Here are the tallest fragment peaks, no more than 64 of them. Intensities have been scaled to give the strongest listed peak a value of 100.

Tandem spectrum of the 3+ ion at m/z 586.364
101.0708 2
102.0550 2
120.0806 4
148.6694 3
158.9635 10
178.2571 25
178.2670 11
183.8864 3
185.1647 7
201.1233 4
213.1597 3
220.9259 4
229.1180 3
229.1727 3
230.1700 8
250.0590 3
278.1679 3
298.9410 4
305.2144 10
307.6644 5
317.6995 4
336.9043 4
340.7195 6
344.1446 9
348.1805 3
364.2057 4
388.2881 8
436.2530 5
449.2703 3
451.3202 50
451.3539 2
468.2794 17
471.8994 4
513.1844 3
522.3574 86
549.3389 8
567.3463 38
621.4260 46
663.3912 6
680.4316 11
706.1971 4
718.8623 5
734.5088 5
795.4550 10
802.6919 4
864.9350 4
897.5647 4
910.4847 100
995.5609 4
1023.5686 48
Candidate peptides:
  (tmtpro)-YVLDDLIVAK(tmtpro) (99%)
Formula: C70[13C]14H139N13[15N]4O22 | Monoisotopic mass: 1756.0632 Da | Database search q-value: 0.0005 | Organism: Mus musculus | Neutral mass: 1756.070 Da | Order not shown by the fragments: none
Fragment ions:
185.1647 → int. VL-CO
201.1233 → int. LD-CO
213.1597 → int. VL
229.1180 → int. LD
305.2144 → whole tag
344.1446 → int. LDD
451.3202 → y1+
468.2794 → b1+
522.3574 → y2+
549.3389 → b2-H2O+
567.3463 → b2+
621.4260 → y3+
680.4316 → b3+
734.5088 → y4+
795.4550 → b4+
910.4847 → b5+
1023.5686 → b6+

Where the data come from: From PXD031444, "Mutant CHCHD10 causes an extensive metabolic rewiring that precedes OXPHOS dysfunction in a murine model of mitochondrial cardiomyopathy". The sample under study is from Mus musculus. Sample conditions: material: heart. The protease here was trypsin. These are HCD spectra acquired on Orbitrap Fusion Lumos.